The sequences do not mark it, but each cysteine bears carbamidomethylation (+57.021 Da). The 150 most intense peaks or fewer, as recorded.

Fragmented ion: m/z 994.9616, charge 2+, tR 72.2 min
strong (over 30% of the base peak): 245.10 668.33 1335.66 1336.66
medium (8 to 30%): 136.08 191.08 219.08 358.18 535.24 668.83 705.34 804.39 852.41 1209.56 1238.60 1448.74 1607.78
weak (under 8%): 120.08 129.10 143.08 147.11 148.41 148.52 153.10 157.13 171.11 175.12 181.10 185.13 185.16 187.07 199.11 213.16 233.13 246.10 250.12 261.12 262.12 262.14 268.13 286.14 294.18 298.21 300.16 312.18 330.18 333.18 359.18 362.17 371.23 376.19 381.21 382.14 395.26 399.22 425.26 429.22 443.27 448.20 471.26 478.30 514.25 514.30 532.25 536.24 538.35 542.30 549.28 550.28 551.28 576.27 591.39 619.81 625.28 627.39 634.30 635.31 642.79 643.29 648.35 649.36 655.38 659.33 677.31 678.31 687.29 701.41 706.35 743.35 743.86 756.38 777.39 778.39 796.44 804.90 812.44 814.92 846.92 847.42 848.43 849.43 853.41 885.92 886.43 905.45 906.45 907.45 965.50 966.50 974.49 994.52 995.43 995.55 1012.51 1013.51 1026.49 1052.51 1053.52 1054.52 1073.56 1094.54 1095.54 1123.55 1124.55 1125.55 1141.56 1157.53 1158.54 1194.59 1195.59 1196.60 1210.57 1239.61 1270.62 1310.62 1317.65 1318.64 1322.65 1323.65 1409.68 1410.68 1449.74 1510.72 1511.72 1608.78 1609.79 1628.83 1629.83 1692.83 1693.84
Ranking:
- SMYPTSIDELFAVSDADK | 99%
Modified residues: none
Formula: C87H133N19O32S
Calculated mass: 1987.9085 Da
Mass error: +0.1 ppm
Matched intensity: 28%
Bonds covered: 16 of 17
Protein match: DUF1015 family protein (GQ588_01345, A0A857DFU2)
Protein's organism: Dehalobacter restrictus
Observed mass: 1987.909 Da
Cleavage: one end was not made by the enzyme
Order taken from the database: S1-M2
Peak annotations:
Imm-F: 120.08
y1-H2O+: 129.10
Imm-Y: 136.08
y1+: 147.11
a2+: 191.08
b2+: 219.08
y2+: 262.14
int PTS-H2O: 268.13
int PTS: 286.14
y3+: 333.18
int YPT: 362.17
b3+: 382.14
int PTSI: 399.22
y4+: 448.20
int PTSID: 514.25
y5+: 535.24
y5+ isotope: 536.24
y6+: 634.30
y6+ isotope: 635.31
int PTSIDE: 643.29
y7+: 705.34
y7+ isotope: 706.35
y15++: 804.39
y15++ isotope: 804.90
y8+: 852.41
y8+ isotope: 853.41
y16++: 885.92
y16++ isotope: 886.43
y9+: 965.50
y9+ isotope: 966.50
y10+: 1094.54
y10+ isotope: 1095.54
y11+: 1209.56
y11+ isotope: 1210.57
y12+: 1322.65
y12+ isotope: 1323.65
y13+: 1409.68
y13+ isotope: 1410.68
y14+: 1510.72
y14+ isotope: 1511.72
y15+: 1607.78
y15+ isotope: 1608.78
y15+ 2nd isotope: 1609.79

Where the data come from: Sample origin: Dehalobacter restrictus. Enzymatic digestion was performed using trypsin. The instrument in this experiment was Orbitrap Exploris 480; ions were fragmented by HCD.